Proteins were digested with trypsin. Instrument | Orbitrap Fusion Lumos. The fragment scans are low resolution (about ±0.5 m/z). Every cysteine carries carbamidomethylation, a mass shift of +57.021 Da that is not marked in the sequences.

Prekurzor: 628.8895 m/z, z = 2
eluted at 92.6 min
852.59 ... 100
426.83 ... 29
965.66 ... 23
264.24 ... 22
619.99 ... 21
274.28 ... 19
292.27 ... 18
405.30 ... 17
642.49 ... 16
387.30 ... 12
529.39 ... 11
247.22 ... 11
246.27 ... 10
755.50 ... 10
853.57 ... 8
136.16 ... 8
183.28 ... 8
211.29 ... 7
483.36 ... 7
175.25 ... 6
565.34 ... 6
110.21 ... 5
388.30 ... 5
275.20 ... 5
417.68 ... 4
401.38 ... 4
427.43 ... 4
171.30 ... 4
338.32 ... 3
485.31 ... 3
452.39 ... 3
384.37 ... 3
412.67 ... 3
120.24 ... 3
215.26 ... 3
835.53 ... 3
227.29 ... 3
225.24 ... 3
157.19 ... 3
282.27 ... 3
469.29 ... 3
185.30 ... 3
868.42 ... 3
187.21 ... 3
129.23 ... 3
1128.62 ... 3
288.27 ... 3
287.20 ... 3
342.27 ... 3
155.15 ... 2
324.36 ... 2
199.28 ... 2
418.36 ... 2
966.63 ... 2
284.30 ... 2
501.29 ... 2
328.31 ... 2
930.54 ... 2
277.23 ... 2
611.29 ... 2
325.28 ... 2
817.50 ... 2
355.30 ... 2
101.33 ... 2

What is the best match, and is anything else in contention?
QYLPLIQLLR
Probability correct: 99%

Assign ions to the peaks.
y1 (175.25), y2 (288.27), y3 (401.38), y4 (529.39), y5 (642.49), y6 (755.50), y7 (852.59), y7(2+) (426.83), y8 (965.66), y8(2+) (483.36), b2 (292.27), b3 (405.30), y1-H2O (157.19), y3-NH3 (384.37), y7-NH3 (835.53), b2-H2O (274.28), b3-H2O (387.30), b4-NH3 (485.31), a2 (264.24), parent-H2O(2+) (619.99), imm Y (136.16), y7 13C (853.57), y8 13C (966.63)

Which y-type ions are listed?
y1, y2, y3, y4, y5, y6, y7 and y8.

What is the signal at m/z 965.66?
For m/z 965.66, the assignment is y8: the last 8 residues (LPLIQLLR), charge 1+.

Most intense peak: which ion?
That peak, m/z 852.59, is y7: the last 7 residues (PLIQLLR), charge 1+.

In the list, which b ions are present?
b2 and b3.